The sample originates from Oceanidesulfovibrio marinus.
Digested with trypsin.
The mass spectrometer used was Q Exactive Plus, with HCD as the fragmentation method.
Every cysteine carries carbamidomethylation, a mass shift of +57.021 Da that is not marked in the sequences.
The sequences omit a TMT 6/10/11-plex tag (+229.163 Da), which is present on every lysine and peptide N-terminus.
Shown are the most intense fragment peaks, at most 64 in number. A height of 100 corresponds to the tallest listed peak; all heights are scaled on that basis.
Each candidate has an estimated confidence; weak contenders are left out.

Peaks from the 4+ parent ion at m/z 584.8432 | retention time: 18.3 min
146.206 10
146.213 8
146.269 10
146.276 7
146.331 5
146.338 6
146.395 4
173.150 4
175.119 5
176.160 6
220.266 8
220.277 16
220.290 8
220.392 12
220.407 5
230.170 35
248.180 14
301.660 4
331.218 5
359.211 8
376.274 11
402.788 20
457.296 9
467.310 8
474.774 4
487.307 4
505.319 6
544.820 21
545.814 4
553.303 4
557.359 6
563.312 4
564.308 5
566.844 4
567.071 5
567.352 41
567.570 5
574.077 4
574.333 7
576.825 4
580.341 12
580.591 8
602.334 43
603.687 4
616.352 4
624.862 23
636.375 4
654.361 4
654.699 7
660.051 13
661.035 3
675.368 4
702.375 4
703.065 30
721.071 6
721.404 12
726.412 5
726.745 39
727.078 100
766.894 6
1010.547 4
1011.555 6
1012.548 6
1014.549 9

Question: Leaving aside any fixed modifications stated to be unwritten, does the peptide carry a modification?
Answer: No modifications to list.

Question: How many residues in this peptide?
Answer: Peptide length = 13 residues.

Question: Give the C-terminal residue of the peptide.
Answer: That is lysine (K).

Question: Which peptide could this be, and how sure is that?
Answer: EAVSKDDAEEAKK
P(correct): 99%

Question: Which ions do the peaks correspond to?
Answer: 602.334 [b_7 2+], 567.352 [y_6 2+], 230.170 [cleaved tag], 624.862 [y_7 2+], 544.820 [b_6 2+], 402.788 [y_3 2+], 660.051 [y_12 3+], 580.341 [precursor-H2O 4+], 376.274 [y_1], 580.591 [precursor-NH3 4+], 467.310 [y_4 2+], 359.211 [b_1], 574.333 [y_9 3+], 654.699 [b_12 3+ isotope], 766.894 [b_10 2+], 331.218 [a_1], 487.307 [b_5 2+], 702.375 [b_9 2+], 636.375 [y_11 3+], 654.361 [b_12 3+], 616.352 [b_4]